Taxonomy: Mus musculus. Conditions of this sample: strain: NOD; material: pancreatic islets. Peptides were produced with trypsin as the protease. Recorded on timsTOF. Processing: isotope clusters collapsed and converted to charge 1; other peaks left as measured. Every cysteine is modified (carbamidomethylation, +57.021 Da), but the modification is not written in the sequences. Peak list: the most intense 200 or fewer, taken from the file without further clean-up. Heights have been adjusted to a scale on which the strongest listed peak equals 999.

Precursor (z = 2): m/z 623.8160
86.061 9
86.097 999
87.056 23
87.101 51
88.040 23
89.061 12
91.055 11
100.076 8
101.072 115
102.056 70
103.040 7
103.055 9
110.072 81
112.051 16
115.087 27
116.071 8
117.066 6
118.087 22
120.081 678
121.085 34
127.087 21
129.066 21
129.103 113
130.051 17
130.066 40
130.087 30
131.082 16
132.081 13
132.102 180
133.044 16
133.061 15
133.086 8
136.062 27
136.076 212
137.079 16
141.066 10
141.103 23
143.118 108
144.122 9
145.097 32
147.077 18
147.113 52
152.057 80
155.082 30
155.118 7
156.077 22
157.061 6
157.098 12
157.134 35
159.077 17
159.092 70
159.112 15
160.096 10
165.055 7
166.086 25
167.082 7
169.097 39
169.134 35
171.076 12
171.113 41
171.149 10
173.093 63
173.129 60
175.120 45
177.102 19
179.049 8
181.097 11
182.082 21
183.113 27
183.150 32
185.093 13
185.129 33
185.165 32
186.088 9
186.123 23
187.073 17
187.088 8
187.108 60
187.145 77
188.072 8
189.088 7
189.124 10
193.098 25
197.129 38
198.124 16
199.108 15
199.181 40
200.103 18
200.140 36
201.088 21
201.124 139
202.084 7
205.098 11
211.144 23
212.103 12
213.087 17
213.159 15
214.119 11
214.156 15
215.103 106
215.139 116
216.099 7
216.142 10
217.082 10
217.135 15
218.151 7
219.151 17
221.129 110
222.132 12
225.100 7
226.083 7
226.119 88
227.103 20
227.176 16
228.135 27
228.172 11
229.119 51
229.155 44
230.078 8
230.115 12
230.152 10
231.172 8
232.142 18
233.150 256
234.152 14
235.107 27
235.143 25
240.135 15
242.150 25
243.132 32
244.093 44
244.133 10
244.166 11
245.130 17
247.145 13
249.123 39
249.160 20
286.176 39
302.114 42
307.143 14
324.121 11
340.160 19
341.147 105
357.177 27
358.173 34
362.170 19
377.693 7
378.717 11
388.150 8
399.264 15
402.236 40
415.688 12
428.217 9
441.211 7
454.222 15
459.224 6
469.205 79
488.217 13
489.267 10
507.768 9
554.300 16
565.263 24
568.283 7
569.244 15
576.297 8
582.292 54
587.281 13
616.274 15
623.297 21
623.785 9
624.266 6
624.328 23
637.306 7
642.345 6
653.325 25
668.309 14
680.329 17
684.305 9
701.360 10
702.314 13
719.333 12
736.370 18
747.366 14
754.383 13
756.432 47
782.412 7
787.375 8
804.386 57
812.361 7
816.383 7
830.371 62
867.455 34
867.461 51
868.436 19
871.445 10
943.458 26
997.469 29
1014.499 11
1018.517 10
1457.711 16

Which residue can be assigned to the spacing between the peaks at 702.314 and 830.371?
A residue mass of 128.059, that of glutamine (Q), matches the observed gap of 128.057.

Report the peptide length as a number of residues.
Its length is 11 residues.

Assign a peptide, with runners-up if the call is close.
VDFPQDQLATL
Conf.: probable

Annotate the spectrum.
86.097: immonium L/I
87.101: immonium L/I 13C
88.040: immonium D
101.072: immonium Q
120.081: immonium F
121.085: immonium F 13C
132.102: y1
145.097: int AT-CO
155.082: int AT-H2O
157.134: int LA-CO
173.093: int AT
185.129: int LA
187.108: a2
198.124: int PQ-CO
214.156: int QL-CO
215.103: b2
215.139: y2-H2O
216.099: int QD-CO
216.142: y2-H2O 13C
217.135: int FP-CO
226.119: int PQ
233.150: y2
234.152: y2 13C
242.150: int QL
244.093: int QD
245.130: int FP
286.176: y3-H2O
341.147: int PQD
357.177: int DQL
362.170: b3
399.264: y4-H2O
428.217: int DQLA
441.211: b4-H2O
459.224: b4
469.205: int PQDQ
488.217: int DFPQ
582.292: int PQDQL
587.281: b5
642.345: y6-H2O
653.325: int PQDQLA
684.305: b6-H2O
702.314: b6
812.361: b7-H2O
830.371: b7
867.455: y8-H2O
868.436: y8-NH3
943.458: b8
997.469: b9-NH3
1014.499: b9

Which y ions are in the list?
y1 and y2.

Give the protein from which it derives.
Malate dehydrogenase, mitochondrial (Mdh2, P08249), residues 216 to 226.

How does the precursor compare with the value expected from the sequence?
The computed m/z is 623.8193; the error is therefore -5.3 ppm.